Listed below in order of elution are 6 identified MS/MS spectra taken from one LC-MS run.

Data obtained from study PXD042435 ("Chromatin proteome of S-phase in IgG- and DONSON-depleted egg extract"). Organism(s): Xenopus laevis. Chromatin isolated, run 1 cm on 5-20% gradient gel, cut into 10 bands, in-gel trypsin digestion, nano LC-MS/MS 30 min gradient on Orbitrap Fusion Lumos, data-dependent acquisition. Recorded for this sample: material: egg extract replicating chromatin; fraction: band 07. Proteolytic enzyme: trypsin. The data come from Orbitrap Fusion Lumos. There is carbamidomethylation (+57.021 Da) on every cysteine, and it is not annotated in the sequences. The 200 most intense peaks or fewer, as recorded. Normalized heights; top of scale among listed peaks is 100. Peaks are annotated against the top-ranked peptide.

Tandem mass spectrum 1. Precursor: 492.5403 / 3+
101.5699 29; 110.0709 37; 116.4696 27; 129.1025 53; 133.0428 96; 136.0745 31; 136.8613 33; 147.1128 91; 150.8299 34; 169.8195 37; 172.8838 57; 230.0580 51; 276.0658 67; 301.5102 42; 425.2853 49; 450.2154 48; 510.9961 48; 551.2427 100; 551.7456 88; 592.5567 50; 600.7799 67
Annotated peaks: 147.11: y1, 450.22: y8^2+, 551.24: y10^2+, 600.78: y11^2+, 276.07: b2, 129.10: y1-H2O, 133.04: a1, 110.07: imm. H, 551.75: y10^2+ isotope
Call: CDVSDNHSEVADK
Confidence in the match: 0.90
Explained intensity: 57%
Neutral mass: 1474.599 Da

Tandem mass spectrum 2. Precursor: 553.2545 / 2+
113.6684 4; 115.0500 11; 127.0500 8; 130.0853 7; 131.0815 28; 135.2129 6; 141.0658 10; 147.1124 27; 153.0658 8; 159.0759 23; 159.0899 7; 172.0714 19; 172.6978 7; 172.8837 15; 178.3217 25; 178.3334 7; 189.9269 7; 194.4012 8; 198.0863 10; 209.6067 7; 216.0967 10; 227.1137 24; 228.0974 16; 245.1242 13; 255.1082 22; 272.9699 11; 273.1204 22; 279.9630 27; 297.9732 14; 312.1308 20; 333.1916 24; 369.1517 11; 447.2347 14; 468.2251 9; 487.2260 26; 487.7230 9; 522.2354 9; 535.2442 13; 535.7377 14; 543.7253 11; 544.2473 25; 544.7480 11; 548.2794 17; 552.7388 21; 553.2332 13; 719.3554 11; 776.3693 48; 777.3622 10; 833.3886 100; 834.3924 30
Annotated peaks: 147.11: y1, 333.19: y2, 447.23: y3, 548.28: y4, 776.37: y7, 833.39: y8, 115.05: b2, 172.07: b3, 273.12: b4, 130.09: y1-NH3, 487.23: y10-H2O^2+, 255.11: b4-H2O, 312.13: b5-H2O, 369.15: b6-H2O, 245.12: a4, 544.25: prec-H2O^2+, 131.08: int(GT-CO), 141.07: int(GT-H2O), 159.08: int(GT), 198.09: int(NT-H2O), 216.10: int(NT), 159.09: imm. W, 487.72: y10-H2O^2+ isotope, 544.75: prec-H2O^2+ isotope, 834.39: y8 isotope
Call: GGGTGGGNTNWK
Confidence in the match: 0.99
Explained intensity: 64%
Neutral mass: 1104.494 Da

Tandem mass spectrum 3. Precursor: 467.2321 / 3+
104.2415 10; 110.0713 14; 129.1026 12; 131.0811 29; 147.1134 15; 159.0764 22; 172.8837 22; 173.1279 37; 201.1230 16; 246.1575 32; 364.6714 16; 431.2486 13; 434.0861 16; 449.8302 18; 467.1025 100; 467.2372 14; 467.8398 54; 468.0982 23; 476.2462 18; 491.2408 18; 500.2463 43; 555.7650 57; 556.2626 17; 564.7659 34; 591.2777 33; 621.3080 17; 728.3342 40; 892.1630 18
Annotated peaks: 246.16: y2, 476.25: y4, 591.28: y5, 728.33: y6, 364.67: y6^2+, 500.25: y9^2+, 564.77: y10^2+, 621.31: y11^2+, 159.08: b2, 491.24: y9-H2O^2+, 555.77: y10-H2O^2+, 131.08: a2, 173.13: int(SL-CO), 201.12: int(SL), 110.07: imm. H, 556.26: y10-H2O^2+ isotope
Call: ASLEGTLHDTEAR
Confidence in the match: 0.99
Explained intensity: 58%
Neutral mass: 1398.674 Da

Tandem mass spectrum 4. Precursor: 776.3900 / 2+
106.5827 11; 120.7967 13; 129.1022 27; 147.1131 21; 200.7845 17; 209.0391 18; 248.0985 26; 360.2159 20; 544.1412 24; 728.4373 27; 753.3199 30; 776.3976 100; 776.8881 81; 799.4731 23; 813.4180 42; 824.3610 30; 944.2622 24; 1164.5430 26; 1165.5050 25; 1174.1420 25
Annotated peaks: 147.11: y1, 728.44: y7, 799.47: y8, 753.32: b8, 824.36: b9, 1164.54: b13, 129.10: y1-H2O, 776.40: prec^2+
Call: SDDGGALHAPGSVIQK
Confidence in the match: 0.90
Explained intensity: 46%
Neutral mass: 1550.765 Da

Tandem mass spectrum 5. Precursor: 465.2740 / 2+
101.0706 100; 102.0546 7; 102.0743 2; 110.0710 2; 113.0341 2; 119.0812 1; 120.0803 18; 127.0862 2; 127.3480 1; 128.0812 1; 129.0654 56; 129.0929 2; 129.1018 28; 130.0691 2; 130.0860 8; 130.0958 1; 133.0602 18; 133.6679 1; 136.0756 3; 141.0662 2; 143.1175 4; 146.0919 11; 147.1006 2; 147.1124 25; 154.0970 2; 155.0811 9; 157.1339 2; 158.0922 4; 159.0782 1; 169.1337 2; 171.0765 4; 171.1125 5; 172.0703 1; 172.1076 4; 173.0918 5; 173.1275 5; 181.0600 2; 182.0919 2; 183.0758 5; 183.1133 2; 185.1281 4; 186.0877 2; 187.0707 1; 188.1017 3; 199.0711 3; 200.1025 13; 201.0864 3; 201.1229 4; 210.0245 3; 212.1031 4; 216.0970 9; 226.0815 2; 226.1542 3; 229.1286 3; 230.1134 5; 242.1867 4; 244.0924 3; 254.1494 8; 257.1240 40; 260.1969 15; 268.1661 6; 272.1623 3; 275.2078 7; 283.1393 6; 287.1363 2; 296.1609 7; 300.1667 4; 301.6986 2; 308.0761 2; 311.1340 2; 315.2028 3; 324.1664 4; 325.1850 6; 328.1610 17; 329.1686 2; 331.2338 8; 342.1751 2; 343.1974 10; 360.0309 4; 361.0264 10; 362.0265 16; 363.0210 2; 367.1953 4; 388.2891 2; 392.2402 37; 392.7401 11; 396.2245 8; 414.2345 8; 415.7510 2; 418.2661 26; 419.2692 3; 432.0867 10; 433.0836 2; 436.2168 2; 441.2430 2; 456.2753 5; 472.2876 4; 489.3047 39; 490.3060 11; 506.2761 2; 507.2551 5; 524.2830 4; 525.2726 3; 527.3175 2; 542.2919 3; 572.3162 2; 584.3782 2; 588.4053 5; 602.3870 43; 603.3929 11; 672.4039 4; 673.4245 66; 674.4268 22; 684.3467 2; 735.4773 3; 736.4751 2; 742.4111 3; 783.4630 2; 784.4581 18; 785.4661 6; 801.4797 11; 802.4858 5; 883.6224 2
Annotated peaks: 147.11: y1, 260.20: y2, 331.23: y3, 418.27: y4, 489.30: y5, 602.39: y6, 301.70: y6^2+, 673.42: y7, 801.48: y8, 129.07: b2, 257.12: b3, 328.16: b4, 441.24: b5, 129.10: y1-H2O, 130.09: y1-NH3, 242.19: y2-H2O, 584.38: y6-H2O, 784.46: y8-NH3, 392.24: y8-H2O^2+, 311.13: b4-NH3, 101.07: a2, 229.13: a3, 300.17: a4, 141.07: int(AS-H2O), 157.13: int(AI-CO), 159.08: int(AS), 172.11: int(AQ-CO), 185.13: int(AI), 200.10: int(AQ), 212.10: int(ASA-H2O), 230.11: int(ASA), 254.15: int(IAS-H2O), 272.16: int(IAS), 343.20: int(AIAS), 102.07: a2 isotope, 130.07: b2 isotope, 392.74: y8-H2O^2+ isotope, 419.27: y4 isotope, 490.31: y5 isotope, 603.39: y6 isotope, 674.43: y7 isotope, 785.47: y8-NH3 isotope, 802.49: y8 isotope
Call: GAQAIASALK
Confidence in the match: 0.99
Explained intensity: 68%
Neutral mass: 928.533 Da
Likely interfering peptide: TNAENEFVTIKK/3 at m/z 465.25, with 216.10: b2, 275.21: y2, 287.14: b3, 388.29: y3, 588.41: y5, 735.48: y6

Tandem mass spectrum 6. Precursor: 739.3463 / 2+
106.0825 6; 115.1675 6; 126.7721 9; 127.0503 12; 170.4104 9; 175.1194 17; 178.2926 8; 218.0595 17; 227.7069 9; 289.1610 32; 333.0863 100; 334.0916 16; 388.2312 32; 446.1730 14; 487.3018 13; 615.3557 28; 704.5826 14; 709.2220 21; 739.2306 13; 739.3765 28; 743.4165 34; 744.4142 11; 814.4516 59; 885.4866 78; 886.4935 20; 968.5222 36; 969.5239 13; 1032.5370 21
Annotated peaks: 175.12: y1, 289.16: y2, 388.23: y3, 487.30: y4, 615.36: y5, 743.42: y6, 814.45: y7, 885.49: y8, 1032.54: y9, 218.06: b2, 333.09: b3, 446.17: b4, 968.52: y9-CH4SO, 334.09: b3 isotope, 744.41: y6 isotope, 886.49: y8 isotope, 969.52: y9-CH4SO isotope
Call: CGDLM[Oxidation]AAQQVVNR
Confidence in the match: 0.99
Explained intensity: 80%
Neutral mass: 1476.678 Da